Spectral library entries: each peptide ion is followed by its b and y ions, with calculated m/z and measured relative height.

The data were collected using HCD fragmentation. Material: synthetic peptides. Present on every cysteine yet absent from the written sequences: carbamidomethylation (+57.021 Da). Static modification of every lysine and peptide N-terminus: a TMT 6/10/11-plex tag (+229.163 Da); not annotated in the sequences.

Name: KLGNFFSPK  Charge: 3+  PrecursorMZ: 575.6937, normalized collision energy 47
[
peak(237.168, 13) y2++
peak(294.218, 22) b1++
peak(350.760, 8) b2++
peak(376.276, 61) y1
peak(379.270, 21) b3++
peak(436.292, 70) b4++
peak(473.328, 100) y2
peak(509.826, 25) b5++
peak(560.361, 36) y3
peak(583.360, 7) b6++
peak(587.428, 23) b1
peak(626.876, 2) b7++
peak(700.512, 5) b2
peak(707.429, 9) y4
peak(757.534, 5) b3
peak(854.497, 3) y5
peak(871.577, 19) b4
peak(1018.645, 6) b5
peak(1025.562, 3) y7
peak(1138.646, 3) y8
peak(1165.713, 2) b6
]

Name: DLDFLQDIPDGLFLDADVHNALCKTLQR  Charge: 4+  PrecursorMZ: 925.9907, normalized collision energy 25
[
peak(573.308, 4) b3
peak(585.656, 1) y13+++
peak(661.693, 1) y15+++
peak(710.716, 3) y16+++
peak(720.377, 15) b4
peak(735.414, 2) y10++
peak(767.418, 3) y18+++
peak(784.948, 2) y11++
peak(833.461, 20) b5
peak(838.111, 72) y20+++
peak(842.462, 2) y12++
peak(875.806, 5) y21+++
peak(877.980, 5) y13++
peak(914.148, 1) y22+++
peak(935.494, 10) y14++
peak(956.834, 1) y23+++
peak(961.519, 5) b6
peak(992.036, 12) y15++
peak(1065.570, 17) y16++
peak(1076.546, 37) b7
peak(1122.112, 3) y17++
peak(1150.623, 7) y18++
peak(1189.630, 36) b8
peak(1208.136, 6) y19++
peak(1256.663, 100) y20++
peak(1313.205, 1) y21++
peak(1370.718, 3) y22++
]

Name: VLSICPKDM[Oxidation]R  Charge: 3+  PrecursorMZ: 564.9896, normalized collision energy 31
[
peak(175.119, 3) y1
peak(322.154, 30) y2
peak(329.239, 4) b1
peak(442.323, 2) b2
peak(529.355, 3) b3
peak(626.323, 1) y8++
peak(628.894, 3) b7++
peak(642.439, 4) b4
peak(682.865, 3) y9++
peak(686.407, 100) b8++
peak(759.925, 3) b9++
peak(802.469, 2) b5
]

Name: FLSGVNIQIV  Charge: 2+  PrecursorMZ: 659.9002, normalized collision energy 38
[
peak(118.086, 5) y1
peak(231.170, 10) y2
peak(377.239, 10) b1
peak(490.323, 14) b2
peak(577.355, 12) b3
peak(634.376, 47) b4
peak(733.445, 41) b5
peak(847.488, 100) b6
peak(960.572, 18) b7
peak(1088.630, 10) b8
]

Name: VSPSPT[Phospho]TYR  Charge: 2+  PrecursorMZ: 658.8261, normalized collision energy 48
[
peak(175.119, 100) y1
peak(329.239, 71) b1
peak(338.182, 16) y2
peak(416.271, 73) b2
peak(439.230, 15) y3
peak(513.323, 5) b3
peak(600.355, 58) b4
]

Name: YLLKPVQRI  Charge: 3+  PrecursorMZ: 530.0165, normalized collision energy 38
[
peak(393.234, 19) b1
peak(485.324, 10) y6++
peak(488.833, 100) b4++
peak(506.318, 19) b2
peak(541.866, 14) y7++
peak(586.894, 24) b6++
peak(598.408, 14) y8++
peak(612.383, 19) y5
peak(619.402, 5) b3
peak(650.923, 19) b7++
]

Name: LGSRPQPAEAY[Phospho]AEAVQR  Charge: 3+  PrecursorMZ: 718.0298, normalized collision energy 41
[
peak(175.119, 100) y1
peak(303.178, 25) y2
peak(322.208, 18) b4++
peak(343.254, 24) b1
peak(370.734, 4) b5++
peak(400.276, 14) b2
peak(402.246, 18) y3
peak(434.764, 14) b6++
peak(473.283, 44) y4
peak(483.290, 6) b7++
peak(487.308, 14) b3
peak(518.809, 17) b8++
peak(583.330, 44) b9++
peak(602.326, 9) y5
peak(618.849, 58) b10++
peak(642.785, 5) y11++
peak(643.409, 13) b4
peak(673.363, 24) y6
peak(740.363, 38) b11++
peak(775.882, 30) b12++
peak(840.403, 38) b13++
peak(868.520, 8) b6
peak(875.922, 11) b14++
peak(905.418, 8) y16++
peak(916.392, 11) y7
peak(925.456, 6) b15++
peak(987.430, 19) y8
peak(989.485, 8) b16++
peak(1284.562, 18) y11
]

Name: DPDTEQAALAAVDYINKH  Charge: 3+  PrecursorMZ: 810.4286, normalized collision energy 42
[
peak(156.077, 61) y1
peak(257.171, 3) y2++
peak(314.192, 6) y3++
peak(345.197, 77) b1
peak(370.734, 5) y4++
peak(442.250, 5) b2
peak(509.780, 3) y6++
peak(513.335, 30) y2
peak(557.277, 90) b3
peak(627.378, 43) y3
peak(658.325, 79) b4
peak(740.462, 14) y4
peak(787.367, 100) b5
peak(903.525, 12) y5
peak(915.426, 50) b6
peak(986.463, 41) b7
peak(1018.552, 17) y6
peak(1057.500, 49) b8
peak(1117.620, 5) y7
peak(1170.584, 7) b9
peak(1188.657, 5) y8
]

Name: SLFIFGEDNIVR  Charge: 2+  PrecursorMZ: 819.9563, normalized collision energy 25
[
peak(175.119, 38) y1
peak(274.187, 5) y2
peak(317.202, 26) b1
peak(387.271, 3) y3
peak(430.286, 35) b2
peak(501.314, 100) y4
peak(577.355, 38) b3
peak(616.341, 19) y5
peak(690.439, 42) b4
peak(802.405, 21) y7
peak(837.507, 22) b5
peak(894.529, 5) b6
peak(949.474, 33) y8
peak(1023.571, 13) b7
peak(1062.558, 16) y9
peak(1138.598, 48) b8
peak(1209.626, 18) y10
peak(1252.641, 7) b9
peak(1322.710, 10) y11
peak(1365.725, 6) b10
peak(1464.794, 12) b11
]

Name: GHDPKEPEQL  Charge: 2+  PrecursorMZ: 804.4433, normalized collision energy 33
[
peak(260.160, 2) y2
peak(287.192, 5) b1
peak(424.251, 8) b2
peak(486.256, 5) y4
peak(497.298, 4) b5++
peak(539.278, 100) b3
peak(561.819, 33) b6++
peak(610.345, 2) b7++
peak(661.351, 5) y9++
peak(674.867, 22) b8++
peak(738.896, 21) b9++
peak(993.588, 1) b5
peak(1069.609, 58) y7
peak(1122.631, 5) b6
peak(1184.636, 4) y8
peak(1321.695, 2) y9
]

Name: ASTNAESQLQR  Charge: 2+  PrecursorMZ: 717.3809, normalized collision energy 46
[
peak(175.119, 100) y1
peak(301.207, 54) b1
peak(303.178, 16) y2
peak(388.239, 34) b2
peak(416.262, 14) y3
peak(489.287, 29) b3
peak(544.320, 6) y4
peak(603.330, 93) b4
peak(631.352, 37) y5
peak(674.367, 62) b5
peak(760.395, 7) y6
peak(803.410, 47) b6
peak(831.432, 9) y7
peak(890.442, 23) b7
peak(945.475, 6) y8
peak(1018.500, 10) b8
peak(1046.522, 4) y9
peak(1133.555, 8) y10
]

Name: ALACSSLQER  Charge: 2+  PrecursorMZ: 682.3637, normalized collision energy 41
[
peak(175.119, 100) y1
peak(301.207, 82) b1
peak(304.162, 11) y2
peak(414.291, 50) b2
peak(432.220, 8) y3
peak(485.328, 48) b3
peak(532.264, 2) y9++
peak(545.304, 8) y4
peak(632.336, 11) y5
peak(645.359, 30) b4
peak(719.368, 14) y6
peak(732.391, 30) b5
peak(819.423, 51) b6
peak(879.399, 15) y7
peak(932.507, 15) b7
peak(950.436, 32) y8
peak(1060.566, 7) b8
peak(1063.520, 26) y9
]